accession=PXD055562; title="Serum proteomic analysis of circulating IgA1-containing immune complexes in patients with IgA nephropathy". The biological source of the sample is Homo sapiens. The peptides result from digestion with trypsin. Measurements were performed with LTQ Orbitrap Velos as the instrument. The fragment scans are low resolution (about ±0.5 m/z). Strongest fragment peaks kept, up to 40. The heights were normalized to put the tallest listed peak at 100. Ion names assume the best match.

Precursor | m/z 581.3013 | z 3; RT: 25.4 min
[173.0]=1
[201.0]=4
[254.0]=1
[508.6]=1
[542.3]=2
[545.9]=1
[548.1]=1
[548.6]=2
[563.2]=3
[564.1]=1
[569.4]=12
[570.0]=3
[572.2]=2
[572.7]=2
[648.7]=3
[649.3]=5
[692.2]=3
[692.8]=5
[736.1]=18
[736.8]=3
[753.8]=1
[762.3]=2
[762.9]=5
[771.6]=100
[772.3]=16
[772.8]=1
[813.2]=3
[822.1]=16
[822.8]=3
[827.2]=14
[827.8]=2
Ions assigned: b2 201.0 | y17+++ 548.6 | y13++ 649.3 | y14++ 692.2 | y15++ 736.1 | y16++ 771.6 | y17++ 822.1
Call: VTASSPVAVLSGHSCAQK 0.90
Mass error: -0.5 ppm | Intensity explained: 62% | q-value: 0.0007 | Protein: IgGFc-binding protein (FCGBP, Q9Y6R7)